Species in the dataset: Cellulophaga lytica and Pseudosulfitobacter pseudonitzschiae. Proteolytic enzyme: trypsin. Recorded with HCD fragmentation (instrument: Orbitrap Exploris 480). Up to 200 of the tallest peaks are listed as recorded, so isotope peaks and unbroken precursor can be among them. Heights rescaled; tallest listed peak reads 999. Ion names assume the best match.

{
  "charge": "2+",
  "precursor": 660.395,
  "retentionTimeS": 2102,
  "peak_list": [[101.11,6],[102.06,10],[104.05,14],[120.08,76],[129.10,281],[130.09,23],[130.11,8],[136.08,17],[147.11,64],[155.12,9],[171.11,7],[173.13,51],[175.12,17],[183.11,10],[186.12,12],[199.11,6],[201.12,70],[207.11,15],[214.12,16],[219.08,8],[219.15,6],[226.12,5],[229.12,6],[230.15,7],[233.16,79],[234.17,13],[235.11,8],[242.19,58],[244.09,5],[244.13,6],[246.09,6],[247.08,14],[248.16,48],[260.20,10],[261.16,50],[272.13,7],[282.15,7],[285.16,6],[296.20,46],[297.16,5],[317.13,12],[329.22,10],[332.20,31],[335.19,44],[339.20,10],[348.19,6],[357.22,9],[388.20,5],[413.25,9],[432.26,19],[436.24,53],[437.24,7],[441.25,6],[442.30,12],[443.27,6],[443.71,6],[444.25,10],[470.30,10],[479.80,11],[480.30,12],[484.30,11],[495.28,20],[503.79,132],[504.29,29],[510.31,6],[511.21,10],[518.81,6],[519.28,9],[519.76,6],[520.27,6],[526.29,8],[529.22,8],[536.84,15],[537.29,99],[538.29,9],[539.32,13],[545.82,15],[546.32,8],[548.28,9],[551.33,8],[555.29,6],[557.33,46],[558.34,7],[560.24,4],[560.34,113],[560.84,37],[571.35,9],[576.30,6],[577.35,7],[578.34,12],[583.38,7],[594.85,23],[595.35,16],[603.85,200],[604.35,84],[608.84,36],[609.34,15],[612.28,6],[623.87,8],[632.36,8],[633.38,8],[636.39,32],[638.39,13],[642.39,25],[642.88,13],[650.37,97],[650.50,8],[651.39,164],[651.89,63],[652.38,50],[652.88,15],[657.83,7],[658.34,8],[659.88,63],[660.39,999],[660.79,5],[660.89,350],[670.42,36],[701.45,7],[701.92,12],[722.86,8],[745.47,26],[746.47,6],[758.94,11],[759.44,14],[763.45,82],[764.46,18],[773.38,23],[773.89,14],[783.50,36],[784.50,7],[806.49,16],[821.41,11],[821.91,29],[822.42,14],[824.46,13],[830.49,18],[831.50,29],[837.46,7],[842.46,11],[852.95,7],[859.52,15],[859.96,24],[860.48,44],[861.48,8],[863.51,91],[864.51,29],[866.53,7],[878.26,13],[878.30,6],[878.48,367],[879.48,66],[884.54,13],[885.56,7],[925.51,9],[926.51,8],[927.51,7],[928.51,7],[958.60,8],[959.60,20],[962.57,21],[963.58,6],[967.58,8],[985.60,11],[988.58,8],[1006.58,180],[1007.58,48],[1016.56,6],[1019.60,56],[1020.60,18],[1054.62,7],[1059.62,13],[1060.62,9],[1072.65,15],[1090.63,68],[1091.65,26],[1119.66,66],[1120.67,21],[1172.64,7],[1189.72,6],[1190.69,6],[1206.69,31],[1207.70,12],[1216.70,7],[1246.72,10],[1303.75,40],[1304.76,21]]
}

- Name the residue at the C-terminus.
  K (lysine).

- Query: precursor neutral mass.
  Neutral mass: 1318.775 Da; formula: (m/z − 1.00728) × 2.

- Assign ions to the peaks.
  147.11 = y1, 248.16 = y2, 335.19 = y3, 436.24 = y4, 537.29 = y5, 650.37 = y6, 763.45 = y7, 878.48 = y8, 1006.58 = y9, 503.79 = y9++, 1119.66 = y10, 560.34 = y10++, 1206.69 = y11, 603.85 = y11++, 201.12 = b2, 442.30 = b4, 557.33 = b5, 670.42 = b6, 783.50 = b7, 884.54 = b8, 985.60 = b9, 129.10 = y1-H2O, 130.09 = y1-NH3, 230.15 = y2-H2O, 519.28 = y5-H2O, 632.36 = y6-H2O, 860.48 = y8-H2O, 495.28 = y9-NH3++, 551.33 = y10-H2O++, 594.85 = y11-H2O++, 183.11 = b2-H2O, 296.20 = b3-H2O, 539.32 = b5-H2O, 866.53 = b8-H2O, 967.58 = b9-H2O, 484.30 = b9-H2O++, 1054.62 = b10-H2O, 173.13 = a2, 651.39 = precursor-H2O++, 660.39 = precursor++, 229.12 = int. DL, 242.19 = int. LK, 244.13 = int. KD, 329.22 = int. SLK, 357.22 = int. LKD, 444.25 = int. SLKD, 470.30 = int. LKDL, 101.11 = imm(K), 130.11 = y1-H2O iso1, 437.24 = y4 iso1, 504.29 = y9++ iso1, 538.29 = y5 iso1, 558.34 = b5 iso1, 560.84 = y10++ iso1, 595.35 = y11-H2O++ iso1, 604.35 = y11++ iso1, 651.89 = precursor-H2O++ iso1, 660.89 = precursor++ iso1, 764.46 = y7 iso1, 784.50 = b7 iso1, 861.48 = y8-H2O iso1, 879.48 = y8 iso1, 885.56 = b8 iso1, 1007.58 = y9 iso1, 1120.67 = y10 iso1, 1207.70 = y11 iso1

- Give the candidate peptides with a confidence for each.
  LSLKDLLTTSTK
Confidence: 0.99

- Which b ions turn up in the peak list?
  b2, b4, b5, b6, b7, b8 and b9.